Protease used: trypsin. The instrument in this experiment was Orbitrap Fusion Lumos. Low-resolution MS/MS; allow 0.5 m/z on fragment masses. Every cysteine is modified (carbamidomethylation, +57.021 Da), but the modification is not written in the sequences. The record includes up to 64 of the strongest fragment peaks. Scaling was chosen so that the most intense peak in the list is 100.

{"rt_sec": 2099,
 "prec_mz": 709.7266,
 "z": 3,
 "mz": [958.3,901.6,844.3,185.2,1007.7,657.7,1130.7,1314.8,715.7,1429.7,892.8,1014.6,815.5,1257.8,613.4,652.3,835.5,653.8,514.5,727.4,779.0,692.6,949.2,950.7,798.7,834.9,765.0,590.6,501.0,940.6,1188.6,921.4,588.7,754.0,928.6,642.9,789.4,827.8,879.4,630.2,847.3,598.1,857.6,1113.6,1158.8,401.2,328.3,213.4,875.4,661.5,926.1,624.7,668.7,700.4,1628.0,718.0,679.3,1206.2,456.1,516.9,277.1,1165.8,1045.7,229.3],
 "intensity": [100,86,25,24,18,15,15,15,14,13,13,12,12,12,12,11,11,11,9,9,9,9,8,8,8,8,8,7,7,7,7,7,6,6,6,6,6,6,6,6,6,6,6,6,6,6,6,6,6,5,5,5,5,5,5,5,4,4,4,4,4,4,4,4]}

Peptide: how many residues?
Its length is 20 residues.

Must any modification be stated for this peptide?
None.

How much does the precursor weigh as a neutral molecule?
2126.158 Da; that is (m/z − 1.00728) times 3.

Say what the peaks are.
185.2 -> a2, 213.4 -> b2, 401.2 -> y3, 514.5 -> y4, 613.4 -> y5, 657.7 -> y12²⁺, 715.7 -> y13²⁺, 727.4 -> y6, 765.0 -> y14²⁺, 815.5 -> y15²⁺, 844.3 -> y16²⁺, 892.8 -> y17-H2O²⁺, 901.6 -> y17²⁺, 949.2 -> y18-H2O²⁺, 958.3 -> y18²⁺, 1007.7 -> y19²⁺, 1014.6 -> y9, 1113.6 -> b11, 1257.8 -> y11, 1314.8 -> y12, 1429.7 -> y13

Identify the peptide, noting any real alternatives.
LVIDGTVDGKDDTANVLILR (99%)

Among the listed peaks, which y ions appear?
y3, y4, y5, y6, y9, y11, y12, y13, y14, y15, y16, y17, y18 and y19.

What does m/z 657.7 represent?
m/z 657.7 represents y12²⁺, namely the last 12 residues (GKDDTANVLILR), charge 2+.